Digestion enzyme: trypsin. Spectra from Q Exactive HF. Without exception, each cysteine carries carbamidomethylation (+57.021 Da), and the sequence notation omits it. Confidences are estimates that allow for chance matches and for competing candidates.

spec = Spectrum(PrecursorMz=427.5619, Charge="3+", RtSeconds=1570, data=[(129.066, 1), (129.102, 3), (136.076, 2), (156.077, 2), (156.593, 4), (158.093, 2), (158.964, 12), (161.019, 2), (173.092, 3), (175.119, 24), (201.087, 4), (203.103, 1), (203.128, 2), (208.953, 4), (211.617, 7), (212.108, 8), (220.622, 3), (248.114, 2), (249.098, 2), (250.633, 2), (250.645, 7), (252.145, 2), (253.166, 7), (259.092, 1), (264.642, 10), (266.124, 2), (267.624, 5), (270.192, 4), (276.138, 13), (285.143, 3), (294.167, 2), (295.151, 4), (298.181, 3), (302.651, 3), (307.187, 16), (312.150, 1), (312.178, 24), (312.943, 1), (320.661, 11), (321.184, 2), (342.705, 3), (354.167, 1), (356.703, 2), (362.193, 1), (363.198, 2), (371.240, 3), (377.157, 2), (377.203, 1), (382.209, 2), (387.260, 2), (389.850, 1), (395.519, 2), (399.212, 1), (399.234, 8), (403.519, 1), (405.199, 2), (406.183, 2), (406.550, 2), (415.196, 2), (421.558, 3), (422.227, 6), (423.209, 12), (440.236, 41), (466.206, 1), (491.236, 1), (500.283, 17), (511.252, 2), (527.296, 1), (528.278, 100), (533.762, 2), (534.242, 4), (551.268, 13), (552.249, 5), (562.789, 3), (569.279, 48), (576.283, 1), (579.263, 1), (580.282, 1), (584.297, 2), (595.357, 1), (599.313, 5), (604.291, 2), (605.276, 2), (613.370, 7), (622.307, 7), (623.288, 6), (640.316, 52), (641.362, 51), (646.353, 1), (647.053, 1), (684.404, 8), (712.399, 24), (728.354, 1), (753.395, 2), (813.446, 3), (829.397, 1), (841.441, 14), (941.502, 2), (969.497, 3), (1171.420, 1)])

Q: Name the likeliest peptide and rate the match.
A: LREEIAEQHR
Match confidence: almost certain
Lower-ranked matches: n/a

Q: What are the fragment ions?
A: 175.119 -> y1 | 312.178 -> y2 | 156.593 -> y2^2+ | 440.236 -> y3 | 220.622 -> y3^2+ | 569.279 -> y4 | 285.143 -> y4^2+ | 640.316 -> y5 | 320.661 -> y5^2+ | 753.395 -> y6 | 377.203 -> y6^2+ | 584.297 -> y9^2+ | 270.192 -> b2 | 399.234 -> b3 | 528.278 -> b4 | 264.642 -> b4^2+ | 641.362 -> b5 | 321.184 -> b5^2+ | 712.399 -> b6 | 356.703 -> b6^2+ | 841.441 -> b7 | 969.497 -> b8 | 158.093 -> y1-NH3 | 294.167 -> y2-H2O | 295.151 -> y2-NH3 | 422.227 -> y3-H2O | 423.209 -> y3-NH3 | 212.108 -> y3-NH3^2+ | 551.268 -> y4-H2O | 552.249 -> y4-NH3 | 276.138 -> y4-H2O^2+ | 622.307 -> y5-H2O | 623.288 -> y5-NH3 | 312.150 -> y5-NH3^2+ | 253.166 -> b2-NH3 | 382.209 -> b3-NH3 | 511.252 -> b4-NH3 | 371.240 -> a3 | 500.283 -> a4 | 613.370 -> a5 | 684.404 -> a6 | 813.446 -> a7 | 941.502 -> a8 | 421.558 -> prec-H2O^3+ | 173.092 -> internal AE-CO | 201.087 -> internal AE | 259.092 -> internal EE | 266.124 -> internal QH | 415.196 -> internal REE | 466.206 -> internal AEQH

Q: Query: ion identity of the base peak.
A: At m/z 528.278: b4, corresponding to the first 4 residues (LREE), charge 1+.